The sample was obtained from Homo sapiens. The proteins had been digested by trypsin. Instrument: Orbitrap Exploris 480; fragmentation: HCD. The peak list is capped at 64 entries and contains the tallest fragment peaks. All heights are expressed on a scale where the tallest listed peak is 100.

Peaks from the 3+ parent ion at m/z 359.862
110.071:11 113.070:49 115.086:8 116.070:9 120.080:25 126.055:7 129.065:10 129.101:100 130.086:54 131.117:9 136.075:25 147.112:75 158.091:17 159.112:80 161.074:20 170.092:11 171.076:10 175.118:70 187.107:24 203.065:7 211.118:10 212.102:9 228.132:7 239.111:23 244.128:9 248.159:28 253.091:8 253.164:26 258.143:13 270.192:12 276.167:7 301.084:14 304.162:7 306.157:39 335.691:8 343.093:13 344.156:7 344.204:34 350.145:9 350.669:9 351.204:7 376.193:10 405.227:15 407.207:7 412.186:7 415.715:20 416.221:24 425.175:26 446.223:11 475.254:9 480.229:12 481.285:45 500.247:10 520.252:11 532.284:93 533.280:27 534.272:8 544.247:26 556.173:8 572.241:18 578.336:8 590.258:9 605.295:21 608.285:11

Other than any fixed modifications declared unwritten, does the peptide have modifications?
None.

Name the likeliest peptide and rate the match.
IRPNPHDTK (confidence 98%)

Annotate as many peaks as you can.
{"147.11": "y1", "248.16": "y2", "500.25": "y4", "270.19": "b2", "481.29": "b4", "578.34": "b5", "415.72": "b7++", "129.10": "y1-H2O", "130.09": "y1-NH3", "116.07": "y2-NH3++", "253.16": "b2-NH3", "175.12": "b3-H2O++", "350.15": "int. PHD", "110.07": "Imm-H"}